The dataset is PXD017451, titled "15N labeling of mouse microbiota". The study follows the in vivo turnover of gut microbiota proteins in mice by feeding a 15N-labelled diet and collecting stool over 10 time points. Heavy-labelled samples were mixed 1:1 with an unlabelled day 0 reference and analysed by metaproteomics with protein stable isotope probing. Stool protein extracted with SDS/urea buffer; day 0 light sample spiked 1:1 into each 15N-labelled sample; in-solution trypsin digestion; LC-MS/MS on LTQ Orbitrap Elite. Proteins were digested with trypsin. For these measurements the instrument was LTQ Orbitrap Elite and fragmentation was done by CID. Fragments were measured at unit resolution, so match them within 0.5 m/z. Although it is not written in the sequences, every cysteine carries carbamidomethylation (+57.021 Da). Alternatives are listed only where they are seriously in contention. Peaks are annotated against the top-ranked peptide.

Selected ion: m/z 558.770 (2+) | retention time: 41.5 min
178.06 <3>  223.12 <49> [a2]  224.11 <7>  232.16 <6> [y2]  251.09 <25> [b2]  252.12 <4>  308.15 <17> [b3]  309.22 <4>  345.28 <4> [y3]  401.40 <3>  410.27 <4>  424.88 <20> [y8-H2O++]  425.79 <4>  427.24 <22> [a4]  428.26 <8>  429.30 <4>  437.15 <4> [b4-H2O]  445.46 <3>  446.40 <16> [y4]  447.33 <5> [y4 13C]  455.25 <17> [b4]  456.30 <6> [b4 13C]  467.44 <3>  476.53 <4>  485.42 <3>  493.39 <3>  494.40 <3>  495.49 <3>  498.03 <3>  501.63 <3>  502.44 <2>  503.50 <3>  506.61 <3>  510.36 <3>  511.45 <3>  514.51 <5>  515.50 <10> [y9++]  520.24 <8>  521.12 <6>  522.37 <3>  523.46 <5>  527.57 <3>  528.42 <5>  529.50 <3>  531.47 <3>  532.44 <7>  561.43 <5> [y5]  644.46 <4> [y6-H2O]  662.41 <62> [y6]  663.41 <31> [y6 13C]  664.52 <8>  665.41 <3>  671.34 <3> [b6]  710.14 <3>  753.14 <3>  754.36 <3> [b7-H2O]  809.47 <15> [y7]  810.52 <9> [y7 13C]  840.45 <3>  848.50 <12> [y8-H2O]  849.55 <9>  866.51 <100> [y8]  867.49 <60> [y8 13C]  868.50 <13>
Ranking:
#1 SYGFTDTLGR - almost certain, 99%
Modified residues: none
Molecular formula: C49H73N13O17
Cleavages seen: 8 of 9
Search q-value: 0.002
Specificity: one end was not made by the enzyme
Residues the ladder does not order: G9-R10